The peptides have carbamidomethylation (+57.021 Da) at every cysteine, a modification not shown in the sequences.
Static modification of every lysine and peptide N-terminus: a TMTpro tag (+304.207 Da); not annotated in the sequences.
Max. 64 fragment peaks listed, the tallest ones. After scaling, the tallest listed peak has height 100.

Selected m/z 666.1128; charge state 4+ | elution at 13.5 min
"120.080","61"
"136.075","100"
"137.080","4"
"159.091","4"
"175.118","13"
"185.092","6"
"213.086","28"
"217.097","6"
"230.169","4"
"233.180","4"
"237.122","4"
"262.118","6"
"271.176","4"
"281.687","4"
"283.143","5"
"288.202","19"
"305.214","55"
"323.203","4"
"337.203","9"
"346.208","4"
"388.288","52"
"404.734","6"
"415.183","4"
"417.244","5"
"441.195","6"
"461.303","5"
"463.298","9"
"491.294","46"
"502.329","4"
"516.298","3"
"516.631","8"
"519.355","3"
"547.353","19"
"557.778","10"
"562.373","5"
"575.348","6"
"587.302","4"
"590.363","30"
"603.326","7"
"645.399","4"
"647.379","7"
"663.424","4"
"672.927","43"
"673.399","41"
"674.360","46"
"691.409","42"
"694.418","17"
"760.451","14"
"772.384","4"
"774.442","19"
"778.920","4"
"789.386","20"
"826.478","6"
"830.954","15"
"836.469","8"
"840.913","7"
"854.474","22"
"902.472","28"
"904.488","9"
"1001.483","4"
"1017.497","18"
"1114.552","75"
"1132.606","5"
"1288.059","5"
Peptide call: WVTYFNKPDIDAWELR - very strong, 99%
Formula: C114[13C]14H187N25[15N]4O32; Calculated monoisotopic mass: 2660.4248 Da; Precursor mass error: -1.0 ppm; Matched intensity: 78%; Bond coverage: 14 of 15; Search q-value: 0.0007; From protein: Cytochrome c oxidase subunit 5A, mitochondrial (COX5A, P20674); Protein's organism: Homo sapiens; Observed mass: 2660.422 Da; Residues the ladder does not order: N6-K7
Annotation:
120.08: imm(F)
136.08: imm(Y)
137.08: imm(Y) 13C
159.09: imm(W)
175.12: y1
185.09: internal PD-CO
213.09: internal PD
262.12: internal FN
271.18: y2-NH3
288.20: y2
305.21: tag ion
415.18: internal DIDA
417.24: y3
441.20: internal PDID
463.30: a1
491.29: b1
519.36: internal NK-CO
547.35: internal NK
557.78: y9++
562.37: a2
590.36: b2
603.33: y4
663.42: a3
673.40: b3-H2O
674.36: y5
691.41: b3
694.42: internal FNK
774.44: b7++
789.39: y6
826.48: a4
830.95: y11++
836.47: b4-H2O
854.47: b4
902.47: y7
904.49: y12++
1017.50: y8
1114.55: y9

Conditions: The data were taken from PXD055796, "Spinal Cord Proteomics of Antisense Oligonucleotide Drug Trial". Biological source: Homo sapiens. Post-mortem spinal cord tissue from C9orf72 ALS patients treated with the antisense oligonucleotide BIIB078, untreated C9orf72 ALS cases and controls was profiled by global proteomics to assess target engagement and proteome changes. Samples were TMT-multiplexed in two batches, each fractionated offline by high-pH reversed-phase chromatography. Sample details: run type: fraction series; material: spinal cord tissue; extract: high-pH reversed-phase peptide fraction; fraction: 23. For digestion, trypsin was used. Spectra were recorded on Orbitrap Astral using HCD fragmentation.